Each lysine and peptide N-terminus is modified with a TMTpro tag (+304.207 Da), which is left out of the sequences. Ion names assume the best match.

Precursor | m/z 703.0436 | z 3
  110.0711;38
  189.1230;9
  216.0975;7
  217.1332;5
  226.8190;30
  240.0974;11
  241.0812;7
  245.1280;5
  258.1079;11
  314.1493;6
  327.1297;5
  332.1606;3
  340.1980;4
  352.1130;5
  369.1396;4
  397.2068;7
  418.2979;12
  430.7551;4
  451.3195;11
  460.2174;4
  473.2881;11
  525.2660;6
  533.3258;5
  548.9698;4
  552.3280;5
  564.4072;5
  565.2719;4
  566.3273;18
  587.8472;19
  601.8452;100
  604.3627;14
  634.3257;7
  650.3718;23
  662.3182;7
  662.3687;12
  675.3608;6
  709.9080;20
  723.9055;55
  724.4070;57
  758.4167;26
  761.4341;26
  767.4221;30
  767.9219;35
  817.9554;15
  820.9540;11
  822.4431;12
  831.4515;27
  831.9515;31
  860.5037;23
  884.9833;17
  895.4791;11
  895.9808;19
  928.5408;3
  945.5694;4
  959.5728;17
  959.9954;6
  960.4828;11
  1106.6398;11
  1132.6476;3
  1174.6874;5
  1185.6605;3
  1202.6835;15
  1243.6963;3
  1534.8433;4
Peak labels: 189.1230 -> y(2) | 314.1493 -> internal-PFS-H2O | 332.1606 -> internal-PFS | 418.2979 -> b(1) | 460.2174 -> internal-PFSQ | 473.2881 -> b(5)(2+) | 566.3273 -> b(6)(2+) | 601.8452 -> b(7)(2+) | 650.3718 -> b(8)(2+) | 723.9055 -> b(9)(2+) | 724.4070 -> b(9)(2+) M+1 | 758.4167 -> b(10)-H2O(2+) | 767.4221 -> b(10)(2+) | 767.9219 -> b(10)(2+) M+1 | 822.4431 -> b(11)-H2O(2+) | 831.4515 -> b(11)(2+) | 831.9515 -> b(11)(2+) M+1 | 895.4791 -> b(12)(2+) | 895.9808 -> b(12)(2+) M+1 | 928.5408 -> b(5)-NH3 | 945.5694 -> b(5) | 959.9954 -> b(13)(2+) | 1174.6874 -> a(7) | 1185.6605 -> b(7)-NH3 | 1202.6835 -> b(7)
Peptide: IIREEWAPFSQQEVA
Probability correct: 0.99
Formula: C90[13C]7H148N22[15N]2O28
Theoretical neutral mass: 2106.1070 Da
Error: +0.9 ppm
Matched intensity: 56%
Bond coverage: 10 of 14
Protein: Uncharacterized conserved (Bd1075, Q6MNZ7)
Location: 301-315
Measured neutral mass: 2106.109 Da
Order taken from the database: I2-E5, V14-A15

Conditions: The sample was digested using trypsin. Data acquired on Orbitrap Fusion Lumos.